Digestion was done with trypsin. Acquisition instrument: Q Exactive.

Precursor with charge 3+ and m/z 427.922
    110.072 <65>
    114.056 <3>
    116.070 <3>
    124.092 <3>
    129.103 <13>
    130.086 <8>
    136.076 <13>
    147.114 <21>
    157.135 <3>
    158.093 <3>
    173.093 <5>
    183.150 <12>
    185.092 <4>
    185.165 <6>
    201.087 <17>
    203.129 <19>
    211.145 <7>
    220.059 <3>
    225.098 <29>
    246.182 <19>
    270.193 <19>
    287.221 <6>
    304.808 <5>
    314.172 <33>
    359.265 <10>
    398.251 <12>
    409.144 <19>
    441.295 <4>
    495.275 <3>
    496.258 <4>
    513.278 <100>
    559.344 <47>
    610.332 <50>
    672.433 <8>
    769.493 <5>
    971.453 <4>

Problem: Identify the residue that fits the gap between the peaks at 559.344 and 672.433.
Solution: The interval measures 113.089 and matches leucine or isoleucine (L/I), residue mass 113.084.

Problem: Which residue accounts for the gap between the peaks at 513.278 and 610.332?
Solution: Difference 97.054, in line with proline (P) (residue mass 97.053).

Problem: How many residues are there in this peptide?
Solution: A total of 11 residues.

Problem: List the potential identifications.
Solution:
  RLQDPLAELVK [near certain]

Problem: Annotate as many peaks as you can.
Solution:
m/z 129.103: y1-H2O
m/z 130.086: y1-NH3
m/z 147.114: y1
m/z 173.093: int AE-CO
m/z 183.150: int PL-CO
m/z 201.087: int AE
m/z 211.145: int PL
m/z 246.182: y2
m/z 270.193: b2
m/z 314.172: int LAE
m/z 359.265: y3
m/z 398.251: b3
m/z 495.275: b4-H2O
m/z 496.258: b4-NH3
m/z 513.278: b4
m/z 559.344: y5
m/z 610.332: b5
m/z 672.433: y6
m/z 769.493: y7

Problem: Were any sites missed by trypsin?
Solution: The missed-cleavage count is 1, with no cut after R1.

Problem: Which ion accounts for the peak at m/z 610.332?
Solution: m/z 610.332 is due to b5, that is, the first 5 residues (RLQDP), charge 1+.

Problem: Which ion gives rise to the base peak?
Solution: Ion b4 is the peak at m/z 513.278: the first 4 residues (RLQD), charge 1+.

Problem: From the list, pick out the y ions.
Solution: y1, y2, y3, y5, y6 and y7.